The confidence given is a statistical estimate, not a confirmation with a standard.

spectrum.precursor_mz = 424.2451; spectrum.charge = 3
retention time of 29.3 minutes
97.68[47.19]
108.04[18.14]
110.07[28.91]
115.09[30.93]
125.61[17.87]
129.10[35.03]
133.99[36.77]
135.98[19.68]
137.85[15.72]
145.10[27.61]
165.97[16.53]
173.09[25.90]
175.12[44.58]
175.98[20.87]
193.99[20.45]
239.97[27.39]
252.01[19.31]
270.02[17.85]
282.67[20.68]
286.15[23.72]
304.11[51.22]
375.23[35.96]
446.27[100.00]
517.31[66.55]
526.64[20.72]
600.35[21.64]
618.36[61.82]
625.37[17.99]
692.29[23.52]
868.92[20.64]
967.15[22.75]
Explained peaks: 175.12 -> y1 | 375.23 -> y3 | 446.27 -> y4 | 517.31 -> y5 | 618.36 -> y6 | 286.15 -> b2 | 600.35 -> y6-H2O | 282.67 -> b5-H2O^2
Matches:
  ERPKAATAASLR 0.99
Monoisotopic mass: 1269.7153 Da; Precursor mass error: -1.5 ppm; Bond coverage: 6 of 11; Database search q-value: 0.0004; Neutral mass: 1269.713 Da; Residues the ladder does not order: E1-R2, P3-A6, S10-L11

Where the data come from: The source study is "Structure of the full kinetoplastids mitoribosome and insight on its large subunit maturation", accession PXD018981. The study covers Leishmania tarentolae and Trypanosoma cruzi cruzi. Cleaved with trypsin. How were the spectra acquired? On Q Exactive, using HCD.